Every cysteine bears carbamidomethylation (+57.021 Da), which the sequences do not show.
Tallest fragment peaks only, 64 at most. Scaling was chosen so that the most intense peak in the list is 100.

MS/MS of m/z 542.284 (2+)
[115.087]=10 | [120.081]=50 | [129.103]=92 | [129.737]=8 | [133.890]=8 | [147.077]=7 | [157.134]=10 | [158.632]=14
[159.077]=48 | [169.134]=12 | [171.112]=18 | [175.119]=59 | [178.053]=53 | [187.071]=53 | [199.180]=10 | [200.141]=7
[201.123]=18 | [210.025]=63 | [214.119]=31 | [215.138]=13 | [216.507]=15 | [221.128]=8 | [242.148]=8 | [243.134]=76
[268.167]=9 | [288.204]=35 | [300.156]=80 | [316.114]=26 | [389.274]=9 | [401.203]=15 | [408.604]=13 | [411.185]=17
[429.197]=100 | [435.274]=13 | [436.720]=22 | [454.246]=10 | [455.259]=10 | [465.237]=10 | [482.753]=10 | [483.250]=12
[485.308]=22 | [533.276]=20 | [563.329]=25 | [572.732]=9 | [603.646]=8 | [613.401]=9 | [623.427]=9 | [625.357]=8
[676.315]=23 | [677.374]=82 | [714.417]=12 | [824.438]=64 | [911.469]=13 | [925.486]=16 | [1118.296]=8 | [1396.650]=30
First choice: TGTFNQFIR
Confidence in the match: 0.99
Monoisotopic mass: 1082.5509 Da
Share of listed intensity explained: 31%
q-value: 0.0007
Source protein: Lipophilic envelope-spanning tunnel protein B (letB, P76272)
Protein positions: 827-835
Taxon: Escherichia coli
Observed mass: 1082.553 Da
Residues the ladder does not order: T1-G2
Fragment matches: 120.081 -> imm(F), 159.077 -> b_2+, 175.119 -> y_1+, 288.204 -> y_2+, 435.274 -> y_3+, 454.246 -> y_7-H2O++, 482.753 -> y_8-H2O++, 483.250 -> y_8-NH3++, 533.276 -> precursor-H2O++, 563.329 -> y_4+, 677.374 -> y_5+, 824.438 -> y_6+, 925.486 -> y_7+

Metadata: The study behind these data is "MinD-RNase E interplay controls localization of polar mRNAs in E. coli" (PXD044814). The sample originates from Escherichia coli. The study asks which proteins localize E. coli mRNAs to the cell poles. Polar transcripts tagged with MS2 binding sites, or an untagged binding-site control, were expressed in a minicell-producing strain. Proteins bound to MS2-GFP were pulled down from purified minicells with anti-GFP and identified by LC-MS/MS. Protease for the digest: trypsin. Data acquired on Q Exactive Plus. The software merged each recognised isotope cluster into one peak at charge 1.